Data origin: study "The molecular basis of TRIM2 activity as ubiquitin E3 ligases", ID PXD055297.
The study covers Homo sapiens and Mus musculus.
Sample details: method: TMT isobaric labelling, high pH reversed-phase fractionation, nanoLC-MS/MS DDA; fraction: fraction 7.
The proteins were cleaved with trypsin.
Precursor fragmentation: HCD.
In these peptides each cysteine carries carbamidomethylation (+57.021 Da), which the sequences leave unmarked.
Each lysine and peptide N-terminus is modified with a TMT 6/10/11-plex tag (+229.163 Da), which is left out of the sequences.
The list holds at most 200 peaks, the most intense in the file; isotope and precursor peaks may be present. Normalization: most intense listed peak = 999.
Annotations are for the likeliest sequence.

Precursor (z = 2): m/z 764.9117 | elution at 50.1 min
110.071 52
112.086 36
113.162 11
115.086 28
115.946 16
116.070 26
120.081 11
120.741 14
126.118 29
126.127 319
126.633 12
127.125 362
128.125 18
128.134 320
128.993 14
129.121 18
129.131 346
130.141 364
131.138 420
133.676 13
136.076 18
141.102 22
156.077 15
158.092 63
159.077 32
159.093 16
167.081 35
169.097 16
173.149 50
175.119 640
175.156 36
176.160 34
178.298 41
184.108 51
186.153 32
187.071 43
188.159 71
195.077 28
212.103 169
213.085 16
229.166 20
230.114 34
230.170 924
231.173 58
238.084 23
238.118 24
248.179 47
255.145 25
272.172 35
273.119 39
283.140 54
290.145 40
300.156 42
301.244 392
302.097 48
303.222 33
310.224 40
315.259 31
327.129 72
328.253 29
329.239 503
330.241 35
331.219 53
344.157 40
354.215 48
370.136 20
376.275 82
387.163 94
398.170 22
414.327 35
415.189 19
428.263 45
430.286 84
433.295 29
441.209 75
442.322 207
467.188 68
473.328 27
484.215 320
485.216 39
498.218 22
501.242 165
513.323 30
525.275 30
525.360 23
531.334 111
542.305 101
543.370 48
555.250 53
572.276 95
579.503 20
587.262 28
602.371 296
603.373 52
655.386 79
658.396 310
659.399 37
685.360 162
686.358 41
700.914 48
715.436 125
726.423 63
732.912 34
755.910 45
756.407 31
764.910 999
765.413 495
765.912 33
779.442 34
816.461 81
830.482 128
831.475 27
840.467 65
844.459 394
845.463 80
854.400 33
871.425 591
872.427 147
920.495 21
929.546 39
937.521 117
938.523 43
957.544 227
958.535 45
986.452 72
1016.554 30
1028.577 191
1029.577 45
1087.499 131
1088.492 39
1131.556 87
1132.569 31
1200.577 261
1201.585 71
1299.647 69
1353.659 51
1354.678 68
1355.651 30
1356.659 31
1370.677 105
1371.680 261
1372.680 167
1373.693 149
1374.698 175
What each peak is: 175.119 = y1, 290.145 = y2, 501.242 = y4, 572.276 = y5, 685.360 = y6, 871.425 = y8, 986.452 = y9, 1087.499 = y10, 1200.577 = y11, 329.239 = b1, 442.322 = b2, 543.370 = b3, 658.396 = b4, 844.459 = b6, 957.544 = b7, 1028.577 = b8, 158.092 = y1-NH3, 273.119 = y2-NH3, 387.163 = y3-NH3, 484.215 = y4-NH3, 555.250 = y5-NH3, 854.400 = y8-NH3, 525.360 = b3-H2O, 301.244 = a1, 414.327 = a2, 816.461 = a6, 929.546 = a7, 755.910 = parent-H2O²⁺, 764.910 = parent²⁺, 141.102 = AP-CO internal, 159.077 = GE-CO internal, 169.097 = AP internal, 184.108 = PN-CO internal, 187.071 = GE internal, 212.103 = PN internal, 283.140 = APN internal, 300.156 = GEL internal, 302.097 = DGE internal, 327.129 = PND internal, 112.086 = immonium R-NH3, 230.170 = tag ion, 126.118 = reporter, 126.127 = reporter, 127.125 = reporter, 128.125 = reporter, 128.134 = reporter, 129.131 = reporter, 130.141 = reporter, 131.138 = reporter, 231.173 = tag ion 13C, 330.241 = b1 13C, 485.216 = y4-NH3 13C, 659.399 = b4 13C, 686.358 = y6 13C, 756.407 = parent-H2O²⁺ 13C, 765.413 = parent²⁺ 13C, 765.912 = parent²⁺ 13C2, 845.463 = b6 13C, 872.427 = y8 13C, 1029.577 = b8 13C, 1201.585 = y11 13C
Interpretation: VLTDGELAPNDR
Match probability: 0.99
Calculated monoisotopic mass: 1527.8096 Da
Error: -0.5 ppm
Bonds covered: 9 of 11
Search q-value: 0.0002
Order not fixed by the main ion series: G5-E6, P9-N10